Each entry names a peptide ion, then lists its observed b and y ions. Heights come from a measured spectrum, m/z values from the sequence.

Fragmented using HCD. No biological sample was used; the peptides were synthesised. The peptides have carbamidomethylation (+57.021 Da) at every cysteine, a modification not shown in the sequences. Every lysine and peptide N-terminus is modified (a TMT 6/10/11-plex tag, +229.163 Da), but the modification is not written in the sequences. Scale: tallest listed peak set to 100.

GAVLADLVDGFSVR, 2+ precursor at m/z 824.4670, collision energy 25
175.119 13 y1
287.192 5 b1
358.229 10 b2
361.219 3 y3
457.297 18 b3
565.309 100 y5
570.381 14 b4
641.418 8 b5
680.336 4 y6
756.445 44 b6
779.405 4 y7
869.529 7 b7
892.489 33 y8
968.598 5 b8
1007.516 6 y9
1078.553 5 y10
1083.625 41 b9
1290.705 2 y12

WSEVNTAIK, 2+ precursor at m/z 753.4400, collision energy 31
376.276 98 y1
388.247 25 y5(2+)
416.250 85 b1
489.360 48 y2
503.282 33 b2
560.397 36 y3
632.324 78 b3
661.445 31 y4
731.393 80 b4
775.488 76 y5
845.435 40 b5
874.556 47 y6
946.483 29 b6
1003.599 32 y7
1017.520 51 b7
1090.631 100 y8
1130.604 59 b8

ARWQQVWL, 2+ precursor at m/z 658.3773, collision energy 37
132.102 4 y1
301.207 4 b1
318.181 21 y2
386.227 13 b4(2+)
450.256 100 b5(2+)
457.308 10 b2
499.790 66 b6(2+)
545.308 5 y4
592.830 38 b7(2+)
643.388 6 b3
771.446 6 b4
899.505 26 b5
998.573 30 b6

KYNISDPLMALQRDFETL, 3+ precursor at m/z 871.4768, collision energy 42
132.102 2 y1
233.150 5 y2
294.218 9 b1(2+)
375.749 9 b2(2+)
432.771 68 b3(2+)
489.313 16 b4(2+)
532.829 14 b5(2+)
587.428 14 b1
590.342 100 b6(2+)
638.869 17 b7(2+)
695.411 19 b8(2+)
750.491 4 b2
760.931 3 b9(2+)
780.389 5 y6
796.450 2 b10(2+)
864.534 11 b3
908.447 8 y7
977.618 4 b4
1021.531 12 y8
1064.651 3 b5
1092.568 13 y9
1179.677 12 b6
1223.609 13 y10
1336.693 5 y11
1433.746 23 y12

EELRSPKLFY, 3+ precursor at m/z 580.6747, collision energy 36
182.081 6 y1
329.150 13 y2
359.213 16 b1
379.224 27 b4(2+)
422.740 9 b5(2+)
488.255 68 b2
570.342 6 y7(2+)
601.339 19 b3
626.884 100 y8(2+)
649.895 2 b7(2+)
691.406 19 y9(2+)
706.437 3 b8(2+)
799.492 6 y4
844.473 2 b5
896.544 24 y5
941.525 6 b6
983.576 17 y6

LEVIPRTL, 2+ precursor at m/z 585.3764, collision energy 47
132.102 4 y1
233.150 7 y2
343.254 22 b1
389.251 5 y3
472.297 100 b2
486.303 23 y4
571.365 67 b3
599.388 4 y5
684.449 18 b4
698.456 9 y6
781.502 2 b5
827.499 6 y7